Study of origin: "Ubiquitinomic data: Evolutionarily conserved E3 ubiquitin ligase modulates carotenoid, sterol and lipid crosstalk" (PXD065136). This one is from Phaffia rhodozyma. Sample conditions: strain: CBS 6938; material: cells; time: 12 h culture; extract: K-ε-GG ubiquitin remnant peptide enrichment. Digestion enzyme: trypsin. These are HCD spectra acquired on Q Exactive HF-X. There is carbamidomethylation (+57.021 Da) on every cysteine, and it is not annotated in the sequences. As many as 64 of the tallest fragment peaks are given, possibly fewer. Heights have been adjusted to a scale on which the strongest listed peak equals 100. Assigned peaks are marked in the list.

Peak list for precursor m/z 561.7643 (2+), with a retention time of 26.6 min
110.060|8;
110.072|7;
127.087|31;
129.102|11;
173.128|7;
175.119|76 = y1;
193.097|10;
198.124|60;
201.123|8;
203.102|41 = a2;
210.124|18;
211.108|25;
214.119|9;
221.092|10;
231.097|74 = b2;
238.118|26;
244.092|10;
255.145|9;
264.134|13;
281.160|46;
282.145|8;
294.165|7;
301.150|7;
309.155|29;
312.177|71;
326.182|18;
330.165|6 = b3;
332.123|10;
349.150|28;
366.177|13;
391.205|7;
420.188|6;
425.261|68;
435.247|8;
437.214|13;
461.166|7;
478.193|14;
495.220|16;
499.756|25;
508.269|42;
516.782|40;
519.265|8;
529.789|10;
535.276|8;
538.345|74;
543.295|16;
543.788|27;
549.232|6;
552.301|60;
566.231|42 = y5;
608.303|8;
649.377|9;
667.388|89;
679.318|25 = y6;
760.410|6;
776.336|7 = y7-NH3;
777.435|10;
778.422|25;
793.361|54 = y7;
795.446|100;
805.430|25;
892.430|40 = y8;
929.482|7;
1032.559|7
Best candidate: TEVNLSCSGR
Estimated confidence: 0.99
Share of listed intensity explained: 23%
From protein: Histone deacetylase complex, SIN3 component (A0A0F7SGC4)